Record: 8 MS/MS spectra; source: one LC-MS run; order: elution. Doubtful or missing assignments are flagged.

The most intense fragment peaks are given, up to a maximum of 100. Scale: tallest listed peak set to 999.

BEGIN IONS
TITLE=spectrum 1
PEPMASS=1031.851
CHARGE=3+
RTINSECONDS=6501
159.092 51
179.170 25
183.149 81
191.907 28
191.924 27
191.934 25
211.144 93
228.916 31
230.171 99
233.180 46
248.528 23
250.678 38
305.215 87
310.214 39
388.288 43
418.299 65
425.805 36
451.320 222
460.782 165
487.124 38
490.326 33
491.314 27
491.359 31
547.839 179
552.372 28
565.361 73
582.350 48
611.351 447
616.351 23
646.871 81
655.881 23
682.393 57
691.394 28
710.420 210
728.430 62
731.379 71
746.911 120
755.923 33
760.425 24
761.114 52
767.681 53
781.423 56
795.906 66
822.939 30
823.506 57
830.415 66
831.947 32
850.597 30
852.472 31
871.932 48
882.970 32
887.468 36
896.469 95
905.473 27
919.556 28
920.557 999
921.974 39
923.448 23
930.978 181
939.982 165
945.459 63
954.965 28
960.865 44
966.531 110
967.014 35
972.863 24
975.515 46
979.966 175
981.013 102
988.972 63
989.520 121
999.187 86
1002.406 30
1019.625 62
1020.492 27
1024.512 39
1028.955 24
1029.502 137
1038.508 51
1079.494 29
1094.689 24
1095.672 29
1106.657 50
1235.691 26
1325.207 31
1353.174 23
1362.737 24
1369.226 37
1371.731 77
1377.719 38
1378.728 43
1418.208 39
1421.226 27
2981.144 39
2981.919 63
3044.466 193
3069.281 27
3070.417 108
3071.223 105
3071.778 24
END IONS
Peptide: (tmtpro)-LK(tmtpro)EDS(ph)EAES(ph)TESVPLVC(cam)K(tmtpro)
Confidence in the match: 95%
Peak assignments: {"int PL-CO": 183.149, "int PL": 211.144, "whole tag": 305.215, "int VPL": 310.214, "b1": 418.299, "b2 2+": 425.805, "y1": 451.320, "y5 2+": 460.782, "b3 2+": 490.326, "b4 2+": 547.839, "b5-H3PO4 2+": 582.350, "y2": 611.351, "b6-H3PO4 2+": 646.871, "b7-H3PO4 2+": 682.393, "y3": 710.420, "b7 2+": 731.379, "b8-H3PO4 2+": 746.911, "b8 2+": 795.906, "y4": 823.506, "b9-H3PO4 2+": 830.415, "b2": 850.597, "y5": 920.557, "b11-H3PO4 2+": 945.459, "b12-H3PO4 2+": 988.972, "p-H3PO4 3+": 999.187, "y6": 1019.625, "b12-H2O 2+": 1028.955, "b13-H3PO4 2+": 1038.508, "y7": 1106.657, "y8": 1235.691}

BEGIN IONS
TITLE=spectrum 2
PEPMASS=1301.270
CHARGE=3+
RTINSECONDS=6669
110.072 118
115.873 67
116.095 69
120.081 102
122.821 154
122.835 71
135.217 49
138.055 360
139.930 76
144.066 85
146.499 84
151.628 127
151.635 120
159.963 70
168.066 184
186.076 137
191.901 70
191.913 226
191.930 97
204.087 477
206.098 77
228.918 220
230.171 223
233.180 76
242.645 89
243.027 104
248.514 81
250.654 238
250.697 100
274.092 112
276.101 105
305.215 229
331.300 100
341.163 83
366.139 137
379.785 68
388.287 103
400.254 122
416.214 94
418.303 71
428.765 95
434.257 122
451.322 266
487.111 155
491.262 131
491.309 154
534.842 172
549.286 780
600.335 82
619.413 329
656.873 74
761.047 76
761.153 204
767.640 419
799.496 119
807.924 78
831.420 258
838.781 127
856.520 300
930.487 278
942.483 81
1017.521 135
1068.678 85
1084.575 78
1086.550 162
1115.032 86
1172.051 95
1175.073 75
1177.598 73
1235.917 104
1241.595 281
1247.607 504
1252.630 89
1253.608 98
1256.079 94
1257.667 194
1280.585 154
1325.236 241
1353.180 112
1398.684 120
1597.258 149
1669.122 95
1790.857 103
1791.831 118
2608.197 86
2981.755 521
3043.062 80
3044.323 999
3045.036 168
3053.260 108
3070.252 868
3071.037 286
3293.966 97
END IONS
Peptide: (tmtpro)-EDPGQVSSFFNS(ph)EEAESGEDEDIVGPM(ox)PAK(tmtpro)
Confidence in the match: 40%
Runners-up: (tmtpro)-EDPGQVSSFFNSEEAES(ph)GEDEDIVGPM(ox)PAK(tmtpro) 35%; (tmtpro)-EDPGQVSS(ph)FFNSEEAESGEDEDIVGPM(ox)PAK(tmtpro) 10%
The doubt is over which residue is modified.
Peak assignments (best match): {"imm. F": 120.081, "whole tag": 305.215, "b1": 434.257, "y1": 451.322, "b2": 549.286, "y3": 619.413, "b5": 831.420, "y6-CH4SO": 856.520, "b6": 930.487, "b7": 1017.521, "y8-CH4SO": 1068.678, "b8-H2O": 1086.550, "b10": 1398.684}

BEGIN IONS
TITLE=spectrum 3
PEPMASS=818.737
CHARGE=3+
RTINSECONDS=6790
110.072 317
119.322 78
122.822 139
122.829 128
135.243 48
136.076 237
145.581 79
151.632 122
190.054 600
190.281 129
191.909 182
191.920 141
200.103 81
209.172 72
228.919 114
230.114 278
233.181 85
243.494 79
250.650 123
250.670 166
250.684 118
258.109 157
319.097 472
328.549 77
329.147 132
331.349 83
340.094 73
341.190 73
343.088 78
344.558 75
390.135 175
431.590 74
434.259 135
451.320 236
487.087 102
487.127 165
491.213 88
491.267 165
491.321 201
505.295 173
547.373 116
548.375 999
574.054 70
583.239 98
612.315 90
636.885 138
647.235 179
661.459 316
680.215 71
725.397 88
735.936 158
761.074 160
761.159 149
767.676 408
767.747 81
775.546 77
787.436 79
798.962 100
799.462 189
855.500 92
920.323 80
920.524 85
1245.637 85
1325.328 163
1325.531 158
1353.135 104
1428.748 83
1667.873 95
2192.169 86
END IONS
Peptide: (ac)-M(ox)EAQELGS(ph)PTPTYHLLPK(tmtpro)
Confidence in the match: 98%
Peak assignments: {"imm. H": 110.072, "imm. Y": 136.076, "b1": 190.054, "b2": 319.097, "int EAQ": 329.147, "b3": 390.135, "y1": 451.320, "y2": 548.375, "b5-CH4SO": 583.239, "int PTYHL": 612.315, "y8 2+": 636.885, "b5": 647.235, "y3": 661.459, "int PTYHLL": 725.397, "y10 2+": 735.936, "y12-H3PO4 2+": 798.962, "y12-H3PO4 2+ 13C": 799.462, "y13-H3PO4 2+": 855.500}

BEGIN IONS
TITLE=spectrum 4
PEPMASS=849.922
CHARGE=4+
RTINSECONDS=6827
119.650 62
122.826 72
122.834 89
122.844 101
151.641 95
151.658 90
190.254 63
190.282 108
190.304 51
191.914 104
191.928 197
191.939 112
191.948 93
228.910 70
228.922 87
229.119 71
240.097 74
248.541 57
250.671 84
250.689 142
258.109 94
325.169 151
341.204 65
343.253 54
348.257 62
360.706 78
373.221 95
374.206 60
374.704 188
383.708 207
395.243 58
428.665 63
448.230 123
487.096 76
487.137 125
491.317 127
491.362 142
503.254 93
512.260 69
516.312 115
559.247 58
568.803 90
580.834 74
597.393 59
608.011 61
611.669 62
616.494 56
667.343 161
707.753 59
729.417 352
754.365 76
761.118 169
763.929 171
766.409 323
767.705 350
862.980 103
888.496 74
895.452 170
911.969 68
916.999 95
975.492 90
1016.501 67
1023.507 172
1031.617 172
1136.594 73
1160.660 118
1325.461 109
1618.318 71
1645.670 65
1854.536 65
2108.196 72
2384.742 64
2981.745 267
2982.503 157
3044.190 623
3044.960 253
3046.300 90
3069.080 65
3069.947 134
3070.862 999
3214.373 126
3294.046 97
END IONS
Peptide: (tmtpro)-NM(ox)TVEQLLTGS(ph)PTS(ph)PTVEPEK(tmtpro)PTR
Confidence in the match: 85%
Runners-up: (tmtpro)-NM(ox)TVEQLLT(ph)GSPTS(ph)PTVEPEK(tmtpro)PTR 5%
The doubt is over which residue is modified.
Peak assignments (best match): {"y3": 373.221, "y6 2+": 516.312, "y7 2+": 580.834, "b3": 667.343, "y10 2+": 729.417, "y17 3+": 754.365, "y11-H3PO4 2+": 763.929, "b4": 766.409, "y13-H3PO4 2+": 862.980, "b5": 895.452, "y13 2+": 911.969, "b6": 1023.507, "y6": 1031.617, "b7": 1136.594, "y7": 1160.660}

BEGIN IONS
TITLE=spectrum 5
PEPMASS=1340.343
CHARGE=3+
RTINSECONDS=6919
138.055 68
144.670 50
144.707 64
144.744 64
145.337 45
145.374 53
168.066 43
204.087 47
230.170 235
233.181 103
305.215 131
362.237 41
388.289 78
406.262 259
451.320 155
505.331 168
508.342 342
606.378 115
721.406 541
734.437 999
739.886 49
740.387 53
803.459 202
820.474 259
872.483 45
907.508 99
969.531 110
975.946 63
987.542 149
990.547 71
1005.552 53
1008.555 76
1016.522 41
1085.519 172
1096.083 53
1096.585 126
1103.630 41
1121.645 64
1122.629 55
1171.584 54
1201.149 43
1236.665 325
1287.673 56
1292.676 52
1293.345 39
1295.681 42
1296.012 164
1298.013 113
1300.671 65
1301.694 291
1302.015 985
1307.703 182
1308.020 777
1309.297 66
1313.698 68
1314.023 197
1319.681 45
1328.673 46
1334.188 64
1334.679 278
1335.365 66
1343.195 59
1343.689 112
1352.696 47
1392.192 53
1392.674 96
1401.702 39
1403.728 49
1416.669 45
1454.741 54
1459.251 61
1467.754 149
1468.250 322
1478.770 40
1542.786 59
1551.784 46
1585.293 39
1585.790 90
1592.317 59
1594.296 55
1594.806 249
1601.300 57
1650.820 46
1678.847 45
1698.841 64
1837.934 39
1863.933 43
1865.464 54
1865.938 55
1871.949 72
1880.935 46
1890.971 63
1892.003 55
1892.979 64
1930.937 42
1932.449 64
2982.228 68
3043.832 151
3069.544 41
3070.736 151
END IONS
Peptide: (tmtpro)-TVTDVSTIDGNAAELVSGRPLSDTTEPSS(ph)PEGK(tmtpro)
Confidence in the match: 98%
Peak assignments: {"whole tag": 305.215, "b1": 406.262, "y1": 451.320, "b2": 505.331, "y2": 508.342, "b3": 606.378, "b4": 721.406, "y4": 734.437, "y5-H3PO4": 803.459, "b5": 820.474, "b6": 907.508, "y7-H3PO4": 987.542, "b7-H2O": 990.547, "b7": 1008.555, "y7": 1085.519, "b19 2+": 1096.083, "b19 2+ 13C": 1096.585, "b8-H2O": 1103.630, "b8": 1121.645, "b21 2+": 1201.149, "b9": 1236.665, "y24-H3PO4 2+": 1343.195, "b24-H2O 2+": 1343.689, "b24 2+": 1352.696, "y10": 1416.669, "b26 2+": 1467.754, "b26 2+ 13C": 1468.250, "b12": 1478.770, "b29-H3PO4 2+": 1594.296, "b14": 1678.847}

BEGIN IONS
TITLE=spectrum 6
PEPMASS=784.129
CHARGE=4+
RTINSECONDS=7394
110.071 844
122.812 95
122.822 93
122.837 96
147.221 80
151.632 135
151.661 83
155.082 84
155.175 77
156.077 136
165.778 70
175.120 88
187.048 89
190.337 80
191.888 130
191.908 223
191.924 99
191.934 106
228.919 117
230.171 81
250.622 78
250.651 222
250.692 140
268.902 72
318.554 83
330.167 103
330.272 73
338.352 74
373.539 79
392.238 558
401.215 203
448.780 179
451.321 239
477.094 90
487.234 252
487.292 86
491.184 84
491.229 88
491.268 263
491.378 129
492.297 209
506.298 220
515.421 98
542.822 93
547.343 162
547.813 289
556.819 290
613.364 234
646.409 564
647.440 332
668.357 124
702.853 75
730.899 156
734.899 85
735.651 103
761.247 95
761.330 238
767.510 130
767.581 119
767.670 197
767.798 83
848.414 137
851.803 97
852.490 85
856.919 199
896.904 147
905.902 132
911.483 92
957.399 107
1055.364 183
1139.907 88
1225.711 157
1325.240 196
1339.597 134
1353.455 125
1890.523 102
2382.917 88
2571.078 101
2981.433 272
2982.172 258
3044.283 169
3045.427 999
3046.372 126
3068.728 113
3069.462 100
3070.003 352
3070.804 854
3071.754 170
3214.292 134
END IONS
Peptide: (tmtpro)-ELVHLSELPPTPLHISEDS(ph)SS(ph)PER
Confidence in the match: 35%
Runners-up: (tmtpro)-ELVHLSELPPTPLHISEDSS(ph)S(ph)PER 25%; (tmtpro)-ELVHLSELPPTPLHISEDS(ph)S(ph)SPER 10%; (tmtpro)-ELVHLSELPPTPLHIS(ph)EDSSS(ph)PER 5%
The doubt is over which residue is modified.
Peak assignments (best match): {"imm. H": 110.071, "y1": 175.120, "int LSE": 330.167, "b4 2+": 392.238, "y3": 401.215, "b5 2+": 448.780, "b6 2+": 492.297, "int PPTPL": 506.298, "b2": 547.343, "b7-H2O 2+": 547.813, "b7 2+": 556.819, "b8 2+": 613.364, "b3": 646.409, "y16-H3PO4 2+": 905.902, "y9-H3PO4": 1055.364, "b8": 1225.711}

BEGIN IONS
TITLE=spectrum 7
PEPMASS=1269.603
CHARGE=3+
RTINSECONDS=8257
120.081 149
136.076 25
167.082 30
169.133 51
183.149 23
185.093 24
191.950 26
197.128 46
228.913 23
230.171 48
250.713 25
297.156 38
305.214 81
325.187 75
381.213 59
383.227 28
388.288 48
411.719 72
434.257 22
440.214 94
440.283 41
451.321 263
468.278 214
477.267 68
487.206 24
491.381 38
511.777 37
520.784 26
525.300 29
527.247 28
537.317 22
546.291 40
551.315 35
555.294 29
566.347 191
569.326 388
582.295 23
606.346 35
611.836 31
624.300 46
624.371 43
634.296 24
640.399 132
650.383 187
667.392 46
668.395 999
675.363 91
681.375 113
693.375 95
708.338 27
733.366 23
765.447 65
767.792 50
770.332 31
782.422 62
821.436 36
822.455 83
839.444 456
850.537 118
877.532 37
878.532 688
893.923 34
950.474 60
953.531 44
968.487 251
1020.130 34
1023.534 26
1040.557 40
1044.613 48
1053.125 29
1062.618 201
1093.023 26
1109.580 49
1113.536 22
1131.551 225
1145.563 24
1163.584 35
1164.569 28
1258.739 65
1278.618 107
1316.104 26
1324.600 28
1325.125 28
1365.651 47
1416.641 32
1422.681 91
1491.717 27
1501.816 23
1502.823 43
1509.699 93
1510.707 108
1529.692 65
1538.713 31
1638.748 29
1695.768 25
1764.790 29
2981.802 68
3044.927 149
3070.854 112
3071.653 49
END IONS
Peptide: (tmtpro)-YTVPLPSPVQDSENLS(ph)GESGSFYEGTDDK(tmtpro)
Confidence in the match: 55%
Runners-up: (tmtpro)-YTVPLPSPVQDS(ph)ENLSGESGSFYEGTDDK(tmtpro) 40%
The doubt is over which residue is modified.
Peak assignments (best match): {"imm. F": 120.081, "imm. Y": 136.076, "int PS-H2O": 167.082, "int VP-CO": 169.133, "int PS": 185.093, "int VP": 197.128, "whole tag": 305.214, "int PVQ": 325.187, "int PSPV": 381.213, "int PVQD": 440.214, "a1": 440.283, "y1": 451.321, "b1": 468.278, "int PVQDS": 527.247, "b2-H2O": 551.315, "y2": 566.347, "b2": 569.326, "int PSPVQD": 624.300, "a3": 640.399, "b3-H2O": 650.383, "b3": 668.395, "y3": 681.375, "b4": 765.447, "y4": 782.422, "y5-H2O": 821.436, "y5": 839.444, "a5": 850.537, "b5": 878.532, "y6-H2O": 950.474, "y6": 968.487, "b7-H2O": 1044.613, "b7": 1062.618, "y7-H2O": 1113.536, "y7": 1131.551, "b9": 1258.739, "y8": 1278.618, "y9": 1365.651, "y10": 1422.681, "b11": 1501.816, "y11": 1509.699, "y11 13C": 1510.707, "y12": 1638.748, "y13": 1695.768, "y14-H3PO4": 1764.790}

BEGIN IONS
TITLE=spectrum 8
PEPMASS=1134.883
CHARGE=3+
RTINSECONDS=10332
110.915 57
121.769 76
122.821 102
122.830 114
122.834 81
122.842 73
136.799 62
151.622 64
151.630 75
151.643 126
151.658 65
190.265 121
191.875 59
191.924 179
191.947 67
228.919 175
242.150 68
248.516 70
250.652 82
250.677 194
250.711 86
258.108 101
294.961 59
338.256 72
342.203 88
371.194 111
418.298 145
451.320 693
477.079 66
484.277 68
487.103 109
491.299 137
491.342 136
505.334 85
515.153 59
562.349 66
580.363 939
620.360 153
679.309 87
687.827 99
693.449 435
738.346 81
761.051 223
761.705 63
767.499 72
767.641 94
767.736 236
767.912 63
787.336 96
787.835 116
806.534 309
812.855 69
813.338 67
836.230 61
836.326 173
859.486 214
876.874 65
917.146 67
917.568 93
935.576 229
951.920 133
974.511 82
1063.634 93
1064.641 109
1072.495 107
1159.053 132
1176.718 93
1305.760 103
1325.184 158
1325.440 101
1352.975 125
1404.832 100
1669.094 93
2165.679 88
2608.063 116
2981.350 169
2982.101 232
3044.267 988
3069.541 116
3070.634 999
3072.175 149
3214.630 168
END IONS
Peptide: (tmtpro)-LSNGSIDS(ph)TDDTS(ph)QIVELQELLEK(tmtpro)
Confidence in the match: 20%
Runners-up: (tmtpro)-LSNGS(ph)IDS(ph)TDDTSQIVELQELLEK(tmtpro) 15%; (tmtpro)-LSNGSIDS(ph)T(ph)DDTSQIVELQELLEK(tmtpro) 15%; (tmtpro)-LSNGSIDS(ph)TDDT(ph)SQIVELQELLEK(tmtpro) 10%
The doubt is over which residue is modified.
Peak assignments (best match): {"int IVE": 342.203, "int ELQ": 371.194, "b1": 418.298, "y1": 451.320, "int LQEL": 484.277, "b2": 505.334, "y2-H2O": 562.349, "y2": 580.363, "y3": 693.449, "y4": 806.534, "b6-NH3": 859.486, "y5-H2O": 917.568, "y5": 935.576, "b7-NH3": 974.511, "y6": 1063.634, "y6 13C": 1064.641, "y7": 1176.718, "y8": 1305.760, "y9": 1404.832}

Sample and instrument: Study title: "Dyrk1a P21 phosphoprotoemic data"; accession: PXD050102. This sample is of Mus musculus origin. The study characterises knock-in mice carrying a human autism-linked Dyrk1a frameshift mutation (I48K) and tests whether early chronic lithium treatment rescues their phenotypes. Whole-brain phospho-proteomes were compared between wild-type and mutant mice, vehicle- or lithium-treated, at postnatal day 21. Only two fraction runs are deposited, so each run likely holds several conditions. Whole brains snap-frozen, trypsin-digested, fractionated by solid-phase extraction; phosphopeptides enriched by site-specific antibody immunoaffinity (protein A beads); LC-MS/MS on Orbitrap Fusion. The sample: material: whole brain; time: postnatal day 21; extract: phosphopeptide immunoaffinity enrichment. Digest: trypsin. MS2 spectra: HCD, acquired on Orbitrap Fusion.